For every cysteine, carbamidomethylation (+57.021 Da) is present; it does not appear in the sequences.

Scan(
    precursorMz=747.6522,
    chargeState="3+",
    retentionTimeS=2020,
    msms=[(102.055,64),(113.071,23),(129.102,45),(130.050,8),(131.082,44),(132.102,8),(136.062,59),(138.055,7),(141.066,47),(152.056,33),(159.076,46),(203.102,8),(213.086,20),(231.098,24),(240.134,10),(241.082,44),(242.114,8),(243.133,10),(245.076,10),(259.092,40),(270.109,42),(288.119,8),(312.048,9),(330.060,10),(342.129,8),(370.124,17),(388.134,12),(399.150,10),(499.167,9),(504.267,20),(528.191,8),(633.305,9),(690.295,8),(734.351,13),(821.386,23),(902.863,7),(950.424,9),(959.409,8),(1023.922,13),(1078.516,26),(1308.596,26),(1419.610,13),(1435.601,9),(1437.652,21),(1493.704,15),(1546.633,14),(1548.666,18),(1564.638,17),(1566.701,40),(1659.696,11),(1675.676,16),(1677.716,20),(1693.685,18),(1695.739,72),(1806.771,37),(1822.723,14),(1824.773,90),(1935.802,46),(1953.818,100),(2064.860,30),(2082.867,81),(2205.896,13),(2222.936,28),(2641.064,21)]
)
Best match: GTEEEEEETEKESTEKDEL, probability 99%
Elemental formula: C89H141N21O46
Theoretical neutral mass: 2239.9340 Da
Mass error: +0.4 ppm
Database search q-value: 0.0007
Protein: Endoplasmin (Hsp90b1, P08113)
Position in protein: 784-802
Stretches of unproven order: G1-T2, T9-E10, K16-E18
Identified fragments: E immonium (102.055), a2 (131.082), y1 (132.102), b2-H2O (141.066), b2 (159.076), int TE-CO (203.102), int TE-H2O (213.086), int TE (231.098), int EE-H2O (241.082), y2-H2O (243.133), int DE (245.076), int EE (259.092), b3-H2O (270.109), b3 (288.119), int EEE-H2O (370.124), int EEE (388.134), b4-H2O (399.150), y4 (504.267), b5-H2O (528.191), y5 (633.305), y6 (734.351), y7 (821.386), y8 (950.424), y9 (1078.516), y11 (1308.596), y12 (1437.652), y13-H2O (1548.666), y13 (1566.701), y14-H2O (1677.716), y14 (1695.739), y15-H2O (1806.771), y15 (1824.773), y16-H2O (1935.802), y16 (1953.818), y17-H2O (2064.860), y17 (2082.867)

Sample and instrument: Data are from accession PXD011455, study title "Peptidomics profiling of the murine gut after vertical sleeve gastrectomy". Derived from Mus musculus. Experimental condition: extract: 80% acetonitrile supernatant, HLB solid phase extraction, reduced and alkylated peptides. The experiment did not involve protease digestion of the sample. The experiment used Q Exactive as its mass spectrometer.